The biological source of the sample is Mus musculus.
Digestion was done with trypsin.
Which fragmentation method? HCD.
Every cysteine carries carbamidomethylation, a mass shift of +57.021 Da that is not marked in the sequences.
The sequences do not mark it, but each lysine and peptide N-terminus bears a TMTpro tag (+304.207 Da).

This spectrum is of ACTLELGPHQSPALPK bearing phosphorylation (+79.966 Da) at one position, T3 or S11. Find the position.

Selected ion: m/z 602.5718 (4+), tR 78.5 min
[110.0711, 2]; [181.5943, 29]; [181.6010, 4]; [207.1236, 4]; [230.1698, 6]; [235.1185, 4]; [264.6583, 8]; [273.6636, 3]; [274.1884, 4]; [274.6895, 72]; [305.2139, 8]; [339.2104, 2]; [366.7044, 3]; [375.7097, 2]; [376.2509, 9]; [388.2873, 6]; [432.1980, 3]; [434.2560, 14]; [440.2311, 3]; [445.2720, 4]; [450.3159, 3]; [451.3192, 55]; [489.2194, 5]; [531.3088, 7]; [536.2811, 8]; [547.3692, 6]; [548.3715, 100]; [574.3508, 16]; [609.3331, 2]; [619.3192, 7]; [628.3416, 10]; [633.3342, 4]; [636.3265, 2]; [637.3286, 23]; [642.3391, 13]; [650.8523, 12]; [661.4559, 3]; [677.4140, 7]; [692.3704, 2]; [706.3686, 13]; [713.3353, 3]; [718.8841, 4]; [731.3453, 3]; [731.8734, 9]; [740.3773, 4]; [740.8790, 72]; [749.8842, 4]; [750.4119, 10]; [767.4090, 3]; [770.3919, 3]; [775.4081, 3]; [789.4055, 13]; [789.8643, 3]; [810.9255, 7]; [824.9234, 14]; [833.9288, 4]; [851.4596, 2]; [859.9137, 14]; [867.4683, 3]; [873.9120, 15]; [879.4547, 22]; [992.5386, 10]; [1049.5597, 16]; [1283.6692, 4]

On the basis of b3 at 637.3286, b5 at 879.4547 and b7 at 1049.5597, the site that fits is S11, not T3. The position is S11, as in ACTLELGPHQS(ph)PALPK.

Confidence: confident, 99%
Ion assignments: immonium H at 110.0711, PH-CO internal at 207.1236, PH internal at 235.1185, y2++ at 274.6895, whole tag at 305.2139, b1 at 376.2509, y1 at 451.3192, b2 at 536.2811, y2 at 548.3715, a3 at 609.3331, b3-H2O at 619.3192, b9-H2O++ at 633.3342, b3 at 637.3286, b9++ at 642.3391, y3 at 661.4559, b10++ at 706.3686, b11-H3PO4++ at 740.8790, b4 at 750.4119, b12-H3PO4++ at 789.4055, b11++ at 789.8643, b13-H3PO4++ at 824.9234, a5 at 851.4596, b13++ at 873.9120, b5 at 879.4547, b6 at 992.5386, b7 at 1049.5597, b9 at 1283.6692